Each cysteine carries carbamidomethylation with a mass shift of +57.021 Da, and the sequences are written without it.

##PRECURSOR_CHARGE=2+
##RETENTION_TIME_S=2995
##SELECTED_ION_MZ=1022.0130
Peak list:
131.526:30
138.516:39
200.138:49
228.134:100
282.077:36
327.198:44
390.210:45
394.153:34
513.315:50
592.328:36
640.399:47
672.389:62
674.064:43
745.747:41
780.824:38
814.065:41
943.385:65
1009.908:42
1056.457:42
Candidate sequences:
  NIVSLLLSM[Oxidation]LGHDEDNTR [90%]
Precursor mass error: +0.6 ppm
Matched intensity: 44%
Cleavages seen: 6 of 17
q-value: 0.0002
Species: Homo sapiens
Order not fixed by the main ion series: N1-I2, S4-L6, L7-M9, G11-D15, N16-R18
Identified fragments: 228.134 -> b2, 943.385 -> y8, 200.138 -> a2, 640.399 -> b6, 390.210 -> y3, 327.198 -> b3, 1056.457 -> y9

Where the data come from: The sample was taken from Homo sapiens. Sample details: strain: 293FT; material: cells; genotype: Flag-TMEM216 expression; treatment: Flag pull-down, bait TMEM216; extract: anti-Flag affinity eluate, SDS-PAGE gel band. Enzyme: trypsin. Instrument: Q Exactive, HCD.